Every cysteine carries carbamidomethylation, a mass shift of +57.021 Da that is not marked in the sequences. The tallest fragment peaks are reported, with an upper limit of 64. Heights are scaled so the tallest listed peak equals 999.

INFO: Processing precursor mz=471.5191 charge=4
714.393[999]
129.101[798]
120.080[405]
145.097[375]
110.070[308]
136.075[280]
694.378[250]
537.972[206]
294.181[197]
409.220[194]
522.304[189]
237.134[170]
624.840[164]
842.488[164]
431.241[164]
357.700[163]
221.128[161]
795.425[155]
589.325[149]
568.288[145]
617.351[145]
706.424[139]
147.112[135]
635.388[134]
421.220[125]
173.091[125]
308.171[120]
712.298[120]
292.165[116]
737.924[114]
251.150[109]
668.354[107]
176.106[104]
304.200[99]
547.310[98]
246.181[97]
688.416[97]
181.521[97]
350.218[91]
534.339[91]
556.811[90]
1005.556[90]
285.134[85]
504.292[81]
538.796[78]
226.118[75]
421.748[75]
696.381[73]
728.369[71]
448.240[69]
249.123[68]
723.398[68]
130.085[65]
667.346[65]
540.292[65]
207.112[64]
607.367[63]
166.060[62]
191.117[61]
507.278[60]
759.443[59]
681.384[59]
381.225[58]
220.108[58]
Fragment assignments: 147.112 [y1], 294.181 [y2], 431.241 [y3], 714.393 [y6], 357.700 [y6^2], 842.488 [y7], 421.748 [y7^2], 1005.556 [y8], 538.796 [y9^2], 589.325 [y10^2], 624.840 [y11^2], 681.384 [y12^2], 737.924 [y13^2], 537.972 [y14^3], 173.091 [b2], 409.220 [b4], 522.304 [b5], 635.388 [b6], 706.424 [b7], 129.101 [y1-H2O], 130.085 [y1-NH3], 696.381 [y6-H2O], 504.292 [b5-H2O], 688.416 [b7-H2O], 145.097 [a2], 381.225 [a4], 237.134 [internal-VH], 251.150 [internal-HL], 285.134 [internal-HF], 292.165 [internal-YK], 308.171 [internal-AVH], 350.218 [internal-VHL], 421.220 [internal-PSVH], 568.288 [internal-PSVHF], 110.070 [immonium H], 120.080 [immonium F], 136.075 [immonium Y]
Sequence: TAVHLLATAYKPSVHFK - very strong
Molecular formula: C89H139N23O22 | Precursor error: +0.4 ppm | Bonds covered: 13 of 16 | Residues whose order the peaks leave open: T1-A2, P12-V14
Looks chimeric with: FTFVSDVK (2+), giving 246.181 [y2], 249.123 [b2], 448.240 [y4], 547.310 [y5], 694.378 [y6], 795.425 [y7]

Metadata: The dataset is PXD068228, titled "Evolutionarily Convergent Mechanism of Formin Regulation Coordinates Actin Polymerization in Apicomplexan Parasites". Material from Toxoplasma gondii ME49 was analysed. Experimental condition: strain: ME49; extract: in-gel tryptic digest. The peptides result from digestion with trypsin. The measurements were made on Orbitrap Eclipse.